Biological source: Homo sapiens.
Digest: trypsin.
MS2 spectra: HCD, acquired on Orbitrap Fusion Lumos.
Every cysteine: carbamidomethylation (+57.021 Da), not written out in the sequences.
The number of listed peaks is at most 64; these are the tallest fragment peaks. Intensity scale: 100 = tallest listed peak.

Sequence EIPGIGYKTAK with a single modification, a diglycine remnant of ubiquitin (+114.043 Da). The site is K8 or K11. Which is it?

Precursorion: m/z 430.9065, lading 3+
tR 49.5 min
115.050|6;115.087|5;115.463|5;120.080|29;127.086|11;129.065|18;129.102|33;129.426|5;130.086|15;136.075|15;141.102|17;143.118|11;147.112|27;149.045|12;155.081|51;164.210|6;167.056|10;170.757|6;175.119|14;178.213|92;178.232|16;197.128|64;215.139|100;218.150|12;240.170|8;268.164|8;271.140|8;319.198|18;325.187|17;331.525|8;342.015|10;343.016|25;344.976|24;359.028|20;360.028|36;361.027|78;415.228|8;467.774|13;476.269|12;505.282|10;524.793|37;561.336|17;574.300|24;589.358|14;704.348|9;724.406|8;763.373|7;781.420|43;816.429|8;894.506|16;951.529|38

Evidence: y1 at 147.112, y2 at 218.150 and y3 at 319.198. Fits K8. Does not fit K11. The modification is placed on K8, which gives EIPGIGYK(gg)TAK.

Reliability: 99%
Peak labels: 215.139 = a2; 781.420 = y6; 951.529 = y8; 524.793 = y9(2+); 129.102 = y1-H2O; 147.112 = y1; 319.198 = y3; 325.187 = internal-PGIG; 561.336 = y4; 894.506 = y7; 136.075 = Imm-Y; 130.086 = y1-NH3; 218.150 = y2; 476.269 = y8(2+); 724.406 = y5; 415.228 = internal-K(gg)TA; 268.164 = internal-IPG